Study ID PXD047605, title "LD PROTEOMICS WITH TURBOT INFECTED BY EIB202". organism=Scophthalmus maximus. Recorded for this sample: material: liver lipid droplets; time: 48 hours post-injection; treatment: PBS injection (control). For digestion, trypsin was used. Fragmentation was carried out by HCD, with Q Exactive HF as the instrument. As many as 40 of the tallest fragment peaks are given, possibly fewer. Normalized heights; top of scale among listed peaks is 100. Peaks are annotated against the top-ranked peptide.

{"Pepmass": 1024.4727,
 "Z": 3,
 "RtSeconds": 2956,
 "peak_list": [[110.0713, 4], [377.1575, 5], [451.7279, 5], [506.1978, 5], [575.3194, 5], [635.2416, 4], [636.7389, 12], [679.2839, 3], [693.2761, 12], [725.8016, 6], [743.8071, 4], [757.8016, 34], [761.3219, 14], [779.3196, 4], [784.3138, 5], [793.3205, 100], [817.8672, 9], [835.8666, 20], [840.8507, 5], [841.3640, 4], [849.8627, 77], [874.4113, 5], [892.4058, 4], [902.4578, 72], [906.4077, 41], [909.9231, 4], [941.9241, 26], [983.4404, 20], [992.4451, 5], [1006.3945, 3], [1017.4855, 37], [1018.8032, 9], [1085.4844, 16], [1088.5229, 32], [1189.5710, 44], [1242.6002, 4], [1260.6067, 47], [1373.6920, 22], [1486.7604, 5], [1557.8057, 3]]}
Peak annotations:
m/z 110.0713: immonium H
m/z 377.1575: b3
m/z 451.7279: y8^2+
m/z 506.1978: b4
m/z 575.3194: y5
m/z 635.2416: b5
m/z 636.7389: b10^2+
m/z 693.2761: b11^2+
m/z 757.8016: b12^2+
m/z 784.3138: b13-H2O^2+
m/z 793.3205: b13^2+
m/z 840.8507: b14-H2O^2+
m/z 849.8627: b14^2+
m/z 902.4578: y8
m/z 906.4077: b15^2+
m/z 941.9241: b16^2+
m/z 983.4404: b17-H2O^2+
m/z 992.4451: b17^2+
m/z 1017.4855: y9
m/z 1018.8032: prec-NH3^3+
m/z 1085.4844: b19^2+
m/z 1088.5229: y10
m/z 1189.5710: y11
m/z 1242.6002: y12-H2O
m/z 1260.6067: y12
m/z 1373.6920: y13
m/z 1557.8057: y15
Top hit: [Gln->pyro-Glu]-QQHEESM[Oxidation]HHELEALLATADPTEAEISR - very high, 99%
Modifications: cyclisation to pyroglutamate on the N-terminus and oxidation on M7 | Monoisotopic mass: 3070.3938 Da | Error: +0.8 ppm | Matched intensity: 88% | Bonds covered: 14 of 26 | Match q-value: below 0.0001 | Measured neutral mass: 3070.396 Da | Order taken from the database: Q1-H3, S6-E10, P20-E22, A23-R27